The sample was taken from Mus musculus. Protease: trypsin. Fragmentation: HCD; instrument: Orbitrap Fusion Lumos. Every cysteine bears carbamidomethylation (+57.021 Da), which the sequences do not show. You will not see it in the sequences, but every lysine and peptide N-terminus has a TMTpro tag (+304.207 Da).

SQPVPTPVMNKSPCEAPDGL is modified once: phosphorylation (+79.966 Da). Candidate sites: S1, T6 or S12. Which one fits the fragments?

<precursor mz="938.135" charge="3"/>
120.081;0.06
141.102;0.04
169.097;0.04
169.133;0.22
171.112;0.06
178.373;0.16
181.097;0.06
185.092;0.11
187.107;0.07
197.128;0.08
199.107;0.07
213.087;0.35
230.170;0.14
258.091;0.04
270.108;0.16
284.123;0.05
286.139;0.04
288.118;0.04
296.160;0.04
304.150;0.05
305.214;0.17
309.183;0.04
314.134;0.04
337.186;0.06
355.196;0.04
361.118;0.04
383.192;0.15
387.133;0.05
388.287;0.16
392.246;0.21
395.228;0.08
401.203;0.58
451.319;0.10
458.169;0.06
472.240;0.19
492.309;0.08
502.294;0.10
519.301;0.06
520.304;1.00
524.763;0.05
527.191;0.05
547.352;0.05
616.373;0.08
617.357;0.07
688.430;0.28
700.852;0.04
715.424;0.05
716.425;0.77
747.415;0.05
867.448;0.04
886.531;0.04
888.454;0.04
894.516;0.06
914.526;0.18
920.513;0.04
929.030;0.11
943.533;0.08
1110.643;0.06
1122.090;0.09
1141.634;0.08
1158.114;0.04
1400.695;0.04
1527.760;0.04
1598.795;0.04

The site is S12, that is, SQPVPTPVMNKS[Phospho]PCEAPDGL. The evidence from b11 2+ at 894.516, b6 at 914.526 and b8 at 1110.643 fits S12 and not T6. The fragment evidence, b1 at 392.246, b2 at 520.304 and b4 at 716.425, agrees with S12 but not with S1.

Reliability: 99%
Assignments: 141.102 [AP-CO internal], 169.097 [AP internal], 169.133 [PV-CO internal], 171.112 [y2-H2O], 181.097 [PT-H2O internal], 185.092 [PD-CO internal], 197.128 [PV internal], 199.107 [PT internal], 213.087 [PD internal], 258.091 [PC internal], 270.108 [PDG internal], 284.123 [APD internal], 286.139 [y3-H2O], 296.160 [PTP internal], 304.150 [y3], 305.214 [whole tag], 361.118 [CEA internal], 383.192 [y4-H2O], 387.133 [PCE internal], 392.246 [b1], 395.228 [PVPT internal], 401.203 [y4], 458.169 [PCEA internal], 472.240 [y5], 492.309 [a2], 502.294 [b2-H2O], 520.304 [b2], 547.352 [NK internal], 617.357 [b3], 688.430 [a4], 716.425 [b4], 886.531 [a6], 894.516 [b11 2+], 914.526 [b6], 929.030 [b12-H3PO4 2+], 1110.643 [b8], 1122.090 [b15-H3PO4 2+]